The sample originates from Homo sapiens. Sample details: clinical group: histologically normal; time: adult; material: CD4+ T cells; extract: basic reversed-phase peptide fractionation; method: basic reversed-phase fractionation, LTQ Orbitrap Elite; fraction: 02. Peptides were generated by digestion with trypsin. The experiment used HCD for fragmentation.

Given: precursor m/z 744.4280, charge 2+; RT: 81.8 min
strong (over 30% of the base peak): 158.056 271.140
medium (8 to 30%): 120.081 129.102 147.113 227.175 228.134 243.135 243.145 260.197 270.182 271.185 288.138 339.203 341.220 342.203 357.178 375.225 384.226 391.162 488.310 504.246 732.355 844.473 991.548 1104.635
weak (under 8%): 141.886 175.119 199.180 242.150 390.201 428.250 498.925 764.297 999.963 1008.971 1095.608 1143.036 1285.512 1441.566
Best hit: [+43.0058]-NLLIFENLIDLK
Estimated probability: 0.99
Molecular formula: C69H114N16O20; Calculated monoisotopic mass: 1486.8395 Da; Precursor mass error: +1.3 ppm; Share of listed intensity explained: 76%; Bond coverage: 9 of 11; From protein: DNA-dependent protein kinase catalytic subunit (PRKDC, P78527); Species: Homo sapiens; Observed mass: 1486.841 Da; Order not shown by the fragments: E6-L8
Marked peaks: 271.140 is b2, 158.056 is b1, 357.178 is int ENL, 384.226 is b3, 991.548 is y8, 260.197 is y2, 129.102 is y1-H2O, 228.134 is int NL, 147.113 is y1, 391.162 is int FEN, 341.220 is int NLI, 227.175 is int LL, 243.145 is a2, 375.225 is y3, 488.310 is y4, 120.081 is Imm-F, 342.203 is int LID, 844.473 is y7, 504.246 is int IFEN, 1104.635 is y9, 1095.608 is b9-H2O, 199.180 is int LL-CO, 390.201 is int IFE